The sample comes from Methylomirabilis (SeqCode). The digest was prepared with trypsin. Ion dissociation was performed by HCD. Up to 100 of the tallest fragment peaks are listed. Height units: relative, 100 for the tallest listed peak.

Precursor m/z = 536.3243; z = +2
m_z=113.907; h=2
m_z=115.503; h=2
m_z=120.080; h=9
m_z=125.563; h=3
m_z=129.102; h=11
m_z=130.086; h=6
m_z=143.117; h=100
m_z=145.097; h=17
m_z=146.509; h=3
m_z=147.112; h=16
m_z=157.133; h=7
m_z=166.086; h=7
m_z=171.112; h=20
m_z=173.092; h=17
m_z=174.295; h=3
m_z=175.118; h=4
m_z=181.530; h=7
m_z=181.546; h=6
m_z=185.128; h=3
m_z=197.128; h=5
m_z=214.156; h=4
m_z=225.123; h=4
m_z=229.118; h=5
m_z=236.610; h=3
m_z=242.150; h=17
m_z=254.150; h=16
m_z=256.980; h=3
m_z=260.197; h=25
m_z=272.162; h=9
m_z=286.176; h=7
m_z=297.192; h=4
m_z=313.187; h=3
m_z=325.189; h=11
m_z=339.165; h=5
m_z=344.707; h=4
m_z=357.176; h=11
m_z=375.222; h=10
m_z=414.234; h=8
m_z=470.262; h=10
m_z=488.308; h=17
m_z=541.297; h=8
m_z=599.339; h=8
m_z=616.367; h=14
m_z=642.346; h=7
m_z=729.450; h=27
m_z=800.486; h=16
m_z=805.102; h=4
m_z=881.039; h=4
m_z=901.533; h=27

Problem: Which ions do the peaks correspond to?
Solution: y1 (147.112), y2 (260.197), y3 (375.222), y4 (488.308), y5 (616.367), y6 (729.450), y7 (800.486), y8 (901.533), b2 (171.112), b3 (272.162), y1-18 (129.102), y1-17 (130.086), y5-17 (599.339), b3-18 (254.150), b4-18 (325.189), a2 (143.117), int TA-28 (145.097), int AL-28 (157.133), int TA (173.092), int AL (185.128), int LQ-28 (214.156), int LD (229.118), int LQ (242.150), int ITA (286.176), int ALQ (313.187), int QLD (357.176), int TALQ (414.234), int LQLD (470.262)

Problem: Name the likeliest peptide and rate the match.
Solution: GITALQLDIK
Chance of being right: 99%

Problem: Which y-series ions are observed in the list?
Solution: y1, y2, y3, y4, y5, y6, y7 and y8.

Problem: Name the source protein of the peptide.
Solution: Polyribonucleotide nucleotidyltransferase (pnp, D5MKK9, Methylomirabilis oxygeniifera), residues 498 to 507 (other genes whose proteins hold it: 1).

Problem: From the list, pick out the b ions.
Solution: b2 and b3.